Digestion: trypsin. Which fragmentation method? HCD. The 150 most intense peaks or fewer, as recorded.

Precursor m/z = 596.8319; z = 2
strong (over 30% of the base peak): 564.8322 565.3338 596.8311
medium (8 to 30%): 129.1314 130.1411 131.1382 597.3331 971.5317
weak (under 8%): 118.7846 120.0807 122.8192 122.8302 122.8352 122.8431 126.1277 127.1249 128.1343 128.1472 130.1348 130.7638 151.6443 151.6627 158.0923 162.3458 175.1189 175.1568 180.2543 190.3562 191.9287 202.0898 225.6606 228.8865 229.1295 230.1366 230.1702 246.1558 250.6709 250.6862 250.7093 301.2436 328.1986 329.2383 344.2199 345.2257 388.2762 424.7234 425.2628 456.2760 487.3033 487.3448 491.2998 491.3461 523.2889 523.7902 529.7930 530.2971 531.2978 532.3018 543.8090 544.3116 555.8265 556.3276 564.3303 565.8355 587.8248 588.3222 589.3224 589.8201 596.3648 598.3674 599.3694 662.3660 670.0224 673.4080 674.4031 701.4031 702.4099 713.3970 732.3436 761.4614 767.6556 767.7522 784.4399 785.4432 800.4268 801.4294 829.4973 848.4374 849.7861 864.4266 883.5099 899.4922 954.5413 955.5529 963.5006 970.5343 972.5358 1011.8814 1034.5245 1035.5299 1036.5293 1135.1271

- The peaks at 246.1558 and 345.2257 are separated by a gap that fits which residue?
  The gap equals 99.0699 and corresponds to valine (V), which has a residue mass of 99.0684.

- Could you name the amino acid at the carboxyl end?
  Arginine, symbol R.

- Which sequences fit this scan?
  [TMT6plex]-VSDGLM[Oxidation]VAR (99%)

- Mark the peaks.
  y1 (175.12), y2 (246.16), y3 (345.23), y6 (662.37), y8 (864.43), b1 (329.24), b3 (531.30), b4 (588.32), b5 (701.40), b6 (848.44), y1-NH3 (158.09), y2-NH3 (229.13), y3-NH3 (328.20), y6-CH4SO (598.37), y7-CH4SO (713.40), y8-CH4SO (800.43), b6-CH4SO (784.44), b7-CH4SO (883.51), b8-CH4SO (954.54), a1 (301.24), a2 (388.28), a5 (673.41), p-CH4SO²⁺ (564.83), p-H2O²⁺ (587.82), p²⁺ (596.83), whole tag (230.17), reporter ion (126.13), reporter ion (127.12), reporter ion (128.13), reporter ion (129.13), reporter ion (130.13), reporter ion (130.14), reporter ion (131.14), b3 isotope (532.30), p-CH4SO²⁺ isotope (565.33), p-CH4SO²⁺ 2nd isotope (565.84), p²⁺ isotope (597.33), y6-CH4SO isotope (599.37), b5 isotope (702.41), b6-CH4SO isotope (785.44), y8-CH4SO isotope (801.43), b8-CH4SO isotope (955.55)

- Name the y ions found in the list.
  y1, y2, y3, y6 and y8.